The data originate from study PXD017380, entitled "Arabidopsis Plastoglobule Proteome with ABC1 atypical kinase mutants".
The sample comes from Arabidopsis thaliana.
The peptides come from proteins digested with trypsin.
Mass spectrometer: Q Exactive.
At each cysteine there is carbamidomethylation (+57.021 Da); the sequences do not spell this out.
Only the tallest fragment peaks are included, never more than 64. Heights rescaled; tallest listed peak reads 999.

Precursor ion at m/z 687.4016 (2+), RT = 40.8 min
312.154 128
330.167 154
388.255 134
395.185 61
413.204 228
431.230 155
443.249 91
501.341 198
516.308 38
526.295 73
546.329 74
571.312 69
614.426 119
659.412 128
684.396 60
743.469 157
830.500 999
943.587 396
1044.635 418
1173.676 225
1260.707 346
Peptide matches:
- LSETISEILQIK, probability 99%
Mods: none | Molecular formula: C61H108N14O21 | Calculated mass: 1372.7813 Da | Precursor error: +5.3 ppm | Cleavages seen: 9 of 11 | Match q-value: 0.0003
Assignments: b3-H2O = 312.15, b3 = 330.17, y3 = 388.26, b4-H2O = 413.20, internal ISEI = 443.25, y4 = 501.34, y5 = 614.43, y6 = 743.47, y7 = 830.50, y8 = 943.59, y9 = 1044.64, y10 = 1173.68, y11 = 1260.71